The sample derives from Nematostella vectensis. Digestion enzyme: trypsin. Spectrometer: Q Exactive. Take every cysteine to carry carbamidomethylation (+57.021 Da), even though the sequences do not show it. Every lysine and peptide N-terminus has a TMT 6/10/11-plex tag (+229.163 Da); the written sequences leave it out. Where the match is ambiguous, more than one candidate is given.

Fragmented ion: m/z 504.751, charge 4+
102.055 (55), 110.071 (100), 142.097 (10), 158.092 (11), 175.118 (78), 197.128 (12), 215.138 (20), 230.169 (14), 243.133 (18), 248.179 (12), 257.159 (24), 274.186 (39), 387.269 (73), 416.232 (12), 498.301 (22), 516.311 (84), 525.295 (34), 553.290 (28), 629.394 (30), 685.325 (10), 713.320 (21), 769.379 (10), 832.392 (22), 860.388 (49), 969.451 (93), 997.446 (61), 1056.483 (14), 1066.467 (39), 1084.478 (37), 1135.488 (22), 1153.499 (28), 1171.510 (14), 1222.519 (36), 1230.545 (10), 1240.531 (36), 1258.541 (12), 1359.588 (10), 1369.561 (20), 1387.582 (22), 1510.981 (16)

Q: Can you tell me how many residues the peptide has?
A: The peptide has 15 residues.

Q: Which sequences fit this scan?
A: EGHCFHSSSELEIVR - 99%

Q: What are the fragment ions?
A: [(102.055, "immonium E"), (110.071, "immonium H"), (158.092, "y1-17"), (175.118, "y1"), (215.138, "internal EL-28"), (230.169, "tag ion"), (243.133, "internal EL"), (257.159, "y2-17"), (274.186, "y2"), (387.269, "y3"), (416.232, "b2"), (498.301, "y4-18"), (516.311, "y4"), (525.295, "a3"), (553.290, "b3"), (629.394, "y5"), (685.325, "a4"), (713.320, "b4"), (832.392, "a5"), (860.388, "b5"), (969.451, "a6"), (997.446, "b6"), (1056.483, "a7"), (1066.467, "b7-18"), (1084.478, "b7"), (1153.499, "b8-18"), (1171.510, "b8"), (1230.545, "a9"), (1240.531, "b9-18"), (1258.541, "b9"), (1359.588, "a10"), (1369.561, "b10-18"), (1387.582, "b10")]

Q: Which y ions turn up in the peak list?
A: y1, y2, y3, y4 and y5.

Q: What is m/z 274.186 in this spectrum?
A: Ion: y2. m/z: 274.186. Corresponds to the last 2 residues (VR), charge 1+.

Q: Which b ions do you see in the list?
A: b2, b3, b4, b5, b6, b7, b8, b9 and b10.